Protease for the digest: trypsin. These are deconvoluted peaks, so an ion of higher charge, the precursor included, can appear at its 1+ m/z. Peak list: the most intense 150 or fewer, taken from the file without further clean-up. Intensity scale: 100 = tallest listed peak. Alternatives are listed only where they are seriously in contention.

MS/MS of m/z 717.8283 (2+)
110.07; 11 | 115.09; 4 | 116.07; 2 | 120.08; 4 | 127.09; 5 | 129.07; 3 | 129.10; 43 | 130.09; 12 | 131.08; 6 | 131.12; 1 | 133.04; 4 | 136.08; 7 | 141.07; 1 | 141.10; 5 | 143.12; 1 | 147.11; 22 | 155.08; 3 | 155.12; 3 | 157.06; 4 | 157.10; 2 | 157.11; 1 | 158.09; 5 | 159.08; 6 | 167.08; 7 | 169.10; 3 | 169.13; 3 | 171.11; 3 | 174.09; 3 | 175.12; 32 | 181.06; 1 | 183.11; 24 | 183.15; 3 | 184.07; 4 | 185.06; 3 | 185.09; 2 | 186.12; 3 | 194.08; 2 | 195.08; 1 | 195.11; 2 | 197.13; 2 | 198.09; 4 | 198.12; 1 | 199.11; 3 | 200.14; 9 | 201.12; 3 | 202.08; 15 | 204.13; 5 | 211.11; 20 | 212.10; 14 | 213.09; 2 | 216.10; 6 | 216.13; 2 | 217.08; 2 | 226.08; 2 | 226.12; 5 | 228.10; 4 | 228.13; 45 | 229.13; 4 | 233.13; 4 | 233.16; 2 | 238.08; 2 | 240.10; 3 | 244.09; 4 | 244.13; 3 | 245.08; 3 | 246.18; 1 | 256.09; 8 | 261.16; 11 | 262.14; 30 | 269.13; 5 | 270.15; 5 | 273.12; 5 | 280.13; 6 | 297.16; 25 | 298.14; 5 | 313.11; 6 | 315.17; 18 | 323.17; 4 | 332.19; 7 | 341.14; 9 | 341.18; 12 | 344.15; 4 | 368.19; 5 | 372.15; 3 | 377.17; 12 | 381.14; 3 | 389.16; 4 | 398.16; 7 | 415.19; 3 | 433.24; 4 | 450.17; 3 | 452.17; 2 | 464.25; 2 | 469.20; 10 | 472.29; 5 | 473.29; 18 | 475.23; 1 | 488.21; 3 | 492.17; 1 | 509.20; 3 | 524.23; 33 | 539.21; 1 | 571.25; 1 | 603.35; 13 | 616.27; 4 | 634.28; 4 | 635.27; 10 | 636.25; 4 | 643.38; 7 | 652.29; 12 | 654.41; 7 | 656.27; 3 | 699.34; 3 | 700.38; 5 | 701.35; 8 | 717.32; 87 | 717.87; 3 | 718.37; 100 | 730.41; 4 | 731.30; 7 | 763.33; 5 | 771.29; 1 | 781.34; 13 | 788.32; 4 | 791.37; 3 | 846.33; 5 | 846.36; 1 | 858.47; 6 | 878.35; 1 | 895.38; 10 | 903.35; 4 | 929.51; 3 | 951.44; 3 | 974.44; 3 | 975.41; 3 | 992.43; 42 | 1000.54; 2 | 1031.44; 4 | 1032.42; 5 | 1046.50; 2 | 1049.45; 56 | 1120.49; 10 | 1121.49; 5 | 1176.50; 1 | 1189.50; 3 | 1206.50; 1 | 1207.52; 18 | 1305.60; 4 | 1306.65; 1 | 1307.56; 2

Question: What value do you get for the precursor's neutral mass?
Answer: Subtract 1.00728 from the m/z and multiply the result by 2: 1433.642 Da.

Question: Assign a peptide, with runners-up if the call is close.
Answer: LNSAGPNEQFDDK, secure, 99%

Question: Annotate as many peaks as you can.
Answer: 1049.45 y9, 228.13 b2, 129.10 y1-H2O, 992.43 y8, 524.23 y4, 262.14 y2, 297.16 b3-H2O, 147.11 y1, 211.11 b2-NH3, 315.17 b3, 1207.52 y11, 202.08 int. NS, 212.10 int. PN, 781.34 y6, 652.29 y5, 130.09 y1-NH3, 377.17 y3, 895.38 y7, 469.20 int. PNEQ, 1120.49 y10, 635.27 y5-NH3, 200.14 a2, 341.14 int. PNE, 398.16 int. GPNE, 731.30 int. PNEQFD, 131.08 int. SA-CO, 159.08 int. SA, 216.10 int. SAG, 127.09 int. GP-CO, 273.12 int. NSA, 269.13 int. GPN, 763.33 y6-H2O, 368.19 b4-H2O, 226.12 int. AGP, 1032.42 y9-NH3, 198.09 int. SAG-H2O, 120.08 Imm-F, 634.28 y5-H2O, 616.27 int. PNEQF, 184.07 int. NS-H2O, 244.09 int. NE, 1031.44 y9-H2O, 229.13 b2+i, 155.08 int. GP, 975.41 y8-NH3, 244.13 y2-H2O, 174.09 int. NS-CO, 372.15 int. NEQ, 129.07 int. AG, 226.08 int. NE-H2O, 141.07 int. SA-H2O, 878.35 y7-NH3

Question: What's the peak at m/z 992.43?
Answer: That peak, m/z 992.43, is y8: the last 8 residues (PNEQFDDK), charge 1+.